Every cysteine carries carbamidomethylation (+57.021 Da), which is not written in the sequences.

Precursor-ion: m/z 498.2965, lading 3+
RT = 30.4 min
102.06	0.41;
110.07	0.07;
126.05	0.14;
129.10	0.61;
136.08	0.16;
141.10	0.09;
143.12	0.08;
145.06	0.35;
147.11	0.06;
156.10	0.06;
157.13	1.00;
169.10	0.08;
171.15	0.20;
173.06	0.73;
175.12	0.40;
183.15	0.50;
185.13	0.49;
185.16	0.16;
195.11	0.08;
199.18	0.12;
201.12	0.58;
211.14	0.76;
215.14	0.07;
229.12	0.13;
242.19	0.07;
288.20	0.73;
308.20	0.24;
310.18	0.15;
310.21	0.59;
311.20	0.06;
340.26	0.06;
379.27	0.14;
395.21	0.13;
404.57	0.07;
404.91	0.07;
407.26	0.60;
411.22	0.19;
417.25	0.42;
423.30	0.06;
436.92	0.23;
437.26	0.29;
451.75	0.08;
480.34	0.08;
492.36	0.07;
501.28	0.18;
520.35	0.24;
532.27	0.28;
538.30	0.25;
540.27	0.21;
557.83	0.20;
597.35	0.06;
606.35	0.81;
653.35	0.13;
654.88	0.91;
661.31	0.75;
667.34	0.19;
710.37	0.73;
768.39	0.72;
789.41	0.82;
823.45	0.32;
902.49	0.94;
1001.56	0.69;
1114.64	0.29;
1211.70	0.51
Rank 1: LAPPLVIKEDEIR [99%]
Chemical formula: C68H117N17O20; Theoretical neutral mass: 1491.8661 Da; Explained intensity: 67%; Bonds covered: 11 of 12; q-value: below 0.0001; Protein match: Ornithine aminotransferase, mitochondrial (Oat, P29758); Measured neutral mass: 1491.868 Da; Order not shown by the fragments: L1-A2
Ions assigned:
immonium E 102.06
int AP-CO 141.10
a2 157.13
int AP 169.10
y1 175.12
int PL-CO 183.15
b2 185.13
int PP 195.11
int PL 211.14
int IK 242.19
y2 288.20
int PPL 308.20
int PLV 310.21
y6^2 395.21
y10^3 404.57
y10^3+i 404.91
int PPLV 407.26
y3 417.25
int PLVI 423.30
y11^3 436.92
y11^3+i 437.26
y7^2 451.75
y8^2 501.28
int PPLVI 520.35
y4 532.27
y9^2 557.83
y10-H2O^2 597.35
y10^2 606.35
y11^2 654.88
y5 661.31
y6 789.41
y7 902.49
y8 1001.56
y9 1114.64
y10 1211.70

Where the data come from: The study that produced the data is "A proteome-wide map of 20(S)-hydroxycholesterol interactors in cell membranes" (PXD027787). The sample was taken from Mus musculus. The peptides come from proteins digested with trypsin. Spectra were acquired by HCD fragmentation.